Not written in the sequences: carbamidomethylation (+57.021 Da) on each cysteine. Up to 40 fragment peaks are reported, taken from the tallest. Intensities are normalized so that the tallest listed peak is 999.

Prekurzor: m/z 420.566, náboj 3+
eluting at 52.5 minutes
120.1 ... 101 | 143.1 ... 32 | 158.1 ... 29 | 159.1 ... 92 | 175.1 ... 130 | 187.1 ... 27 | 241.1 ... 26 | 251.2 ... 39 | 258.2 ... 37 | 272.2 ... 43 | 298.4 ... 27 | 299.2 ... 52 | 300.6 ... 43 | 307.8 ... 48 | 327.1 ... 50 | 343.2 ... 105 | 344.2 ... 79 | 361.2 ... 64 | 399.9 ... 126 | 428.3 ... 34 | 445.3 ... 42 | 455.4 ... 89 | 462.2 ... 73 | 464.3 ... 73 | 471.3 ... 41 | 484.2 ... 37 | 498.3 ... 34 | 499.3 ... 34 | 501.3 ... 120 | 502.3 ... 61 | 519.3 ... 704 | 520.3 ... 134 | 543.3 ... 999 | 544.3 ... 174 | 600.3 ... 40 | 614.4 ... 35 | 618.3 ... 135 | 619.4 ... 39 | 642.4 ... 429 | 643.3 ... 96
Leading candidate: TRGIDVVGTWR
Estimated confidence: confident, 99%
Also possible: none in contention
Calculated monoisotopic mass: 1258.6782 Da
Stretches of unproven order: T1-R2, G3-I4
Fragment annotation:
159.1,imm(W)
175.1,y1
241.1,b2-NH3
258.2,b2
272.2,b5 2+
343.2,y2-H2O
361.2,y2
399.9,b8 2+
428.3,b4
445.3,y3-NH3
462.2,y3
501.3,y4-H2O
519.3,y4
520.3,y4 iso1
543.3,b5 or b10 2+
600.3,y5-H2O
618.3,y5
619.4,y5 iso1
642.4,b6
643.3,b6 iso1

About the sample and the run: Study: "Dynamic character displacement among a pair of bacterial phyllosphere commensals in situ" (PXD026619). Organisms in this study: Rhizobium sp. Leaf68 and Sphingomonas sp. Leaf257. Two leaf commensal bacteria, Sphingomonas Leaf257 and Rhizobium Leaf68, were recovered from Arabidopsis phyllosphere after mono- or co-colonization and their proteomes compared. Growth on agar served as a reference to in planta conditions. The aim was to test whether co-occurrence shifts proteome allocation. Proteins were cut into peptides with trypsin. MS/MS on Orbitrap Fusion, fragmentation by HCD. Fragment m/z values are accurate only to about 0.5.